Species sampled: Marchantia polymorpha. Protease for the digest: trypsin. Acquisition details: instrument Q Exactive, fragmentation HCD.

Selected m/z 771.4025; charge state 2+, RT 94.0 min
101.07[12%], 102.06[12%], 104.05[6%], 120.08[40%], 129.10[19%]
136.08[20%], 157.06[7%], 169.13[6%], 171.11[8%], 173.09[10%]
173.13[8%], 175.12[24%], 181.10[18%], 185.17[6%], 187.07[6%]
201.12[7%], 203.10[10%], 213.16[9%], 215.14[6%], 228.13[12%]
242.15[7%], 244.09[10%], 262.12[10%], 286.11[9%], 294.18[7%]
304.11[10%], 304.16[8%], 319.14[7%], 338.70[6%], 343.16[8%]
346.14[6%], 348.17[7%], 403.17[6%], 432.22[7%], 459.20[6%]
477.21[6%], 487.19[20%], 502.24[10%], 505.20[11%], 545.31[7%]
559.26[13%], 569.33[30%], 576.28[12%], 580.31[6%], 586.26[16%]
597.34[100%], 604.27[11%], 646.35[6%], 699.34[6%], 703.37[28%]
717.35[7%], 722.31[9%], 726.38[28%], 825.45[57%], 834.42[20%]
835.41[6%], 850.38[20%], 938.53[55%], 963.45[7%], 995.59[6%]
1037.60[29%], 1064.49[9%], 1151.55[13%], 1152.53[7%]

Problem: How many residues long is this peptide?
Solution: A total of 15 residues.

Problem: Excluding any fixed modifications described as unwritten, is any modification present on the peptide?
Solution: No, nothing to report.

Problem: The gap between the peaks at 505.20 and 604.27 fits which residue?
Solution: The step is 99.07; valine (V) has residue mass 99.07 and matches it.

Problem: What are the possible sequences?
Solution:
- GGFGGEVIVEPPVER [0.99]

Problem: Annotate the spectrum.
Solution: 102.06 Imm-E | 120.08 Imm-F | 175.12 y1+ | 185.17 VI-CO internal | 187.07 GE internal | 213.16 VI internal | 244.09 GGE internal | 262.12 b3+ | 294.18 PPV internal | 304.16 y2+ | 319.14 b4+ | 343.16 GGEV internal | 477.21 a6+ | 487.19 b6-H2O+ | 505.20 b6+ | 576.28 a7+ | 580.31 y5-NH3+ | 586.26 b7-H2O+ | 597.34 y5+ | 604.27 b7+ | 699.34 b8-H2O+ | 717.35 b8+ | 726.38 y6+ | 825.45 y7+ | 938.53 y8+ | 1037.60 y9+
Likely interfering peptide: M(ox)PSAVGYQPTLSTEMGTLQER, 3+, precursor 771.37. Ions: 403.17 b4+ | 432.22 y3+ | 502.24 b5+ | 545.31 y4+ | 559.26 b6+ | 646.35 y5+ | 703.37 y6+ | 834.42 y7+ | 850.38 b8+